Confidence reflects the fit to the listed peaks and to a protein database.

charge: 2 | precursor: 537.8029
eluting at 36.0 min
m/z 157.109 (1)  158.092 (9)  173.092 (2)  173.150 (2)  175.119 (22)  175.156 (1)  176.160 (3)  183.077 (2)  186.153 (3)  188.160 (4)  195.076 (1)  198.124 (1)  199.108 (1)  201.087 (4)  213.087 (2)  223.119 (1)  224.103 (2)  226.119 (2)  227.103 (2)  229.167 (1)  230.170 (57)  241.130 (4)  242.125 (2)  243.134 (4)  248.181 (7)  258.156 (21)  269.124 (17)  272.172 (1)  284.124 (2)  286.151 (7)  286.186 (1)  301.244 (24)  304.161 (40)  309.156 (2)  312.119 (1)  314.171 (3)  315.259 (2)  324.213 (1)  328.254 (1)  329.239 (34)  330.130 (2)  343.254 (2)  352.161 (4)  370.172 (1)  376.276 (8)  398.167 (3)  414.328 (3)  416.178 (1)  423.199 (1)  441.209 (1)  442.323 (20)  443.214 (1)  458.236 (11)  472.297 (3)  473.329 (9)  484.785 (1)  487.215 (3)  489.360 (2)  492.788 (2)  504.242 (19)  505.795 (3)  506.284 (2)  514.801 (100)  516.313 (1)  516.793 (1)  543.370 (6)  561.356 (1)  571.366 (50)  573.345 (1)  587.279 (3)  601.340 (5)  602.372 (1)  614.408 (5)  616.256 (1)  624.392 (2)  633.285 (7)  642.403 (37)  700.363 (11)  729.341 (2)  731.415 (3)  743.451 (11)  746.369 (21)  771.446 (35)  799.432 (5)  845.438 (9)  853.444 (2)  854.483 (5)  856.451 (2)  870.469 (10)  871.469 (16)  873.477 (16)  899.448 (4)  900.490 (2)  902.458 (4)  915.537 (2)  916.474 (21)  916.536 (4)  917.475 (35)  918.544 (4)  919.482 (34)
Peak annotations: [(175.119, "y1"), (304.161, "y2"), (504.242, "y4"), (633.285, "y5"), (746.369, "y6"), (329.239, "b1"), (442.323, "b2"), (571.366, "b3"), (642.403, "b4"), (771.446, "b5"), (900.490, "b6"), (157.109, "y1-H2O"), (158.092, "y1-NH3"), (286.151, "y2-H2O"), (416.178, "y3-NH3"), (487.215, "y4-NH3"), (616.256, "y5-NH3"), (729.341, "y6-NH3"), (624.392, "b4-H2O"), (301.244, "a1"), (414.328, "a2"), (543.370, "a3"), (614.408, "a4"), (743.451, "a5"), (312.119, "int(EAE-H2O)"), (314.171, "int(IEA)"), (330.130, "int(EAE)"), (443.214, "int(IEAE)"), (230.170, "tag ion")]
Possible identities:
* (tmt)-VIEAEER	99%
Elemental formula: C43[13C]4H80N11[15N]O16
Matched intensity: 48%
Bond coverage: 6 of 6
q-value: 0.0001
Measured neutral mass: 1073.591 Da
Residues the ladder does not order: none

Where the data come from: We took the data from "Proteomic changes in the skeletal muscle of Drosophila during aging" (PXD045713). The sample under study is from Drosophila melanogaster. Experimental condition: run type: fraction series; strain: w1118; material: thorax (skeletal muscle), male; mixed conditions: age 1 week and 8 weeks; fraction: 6. The digest was prepared with trypsin. Setup: Orbitrap Fusion, HCD.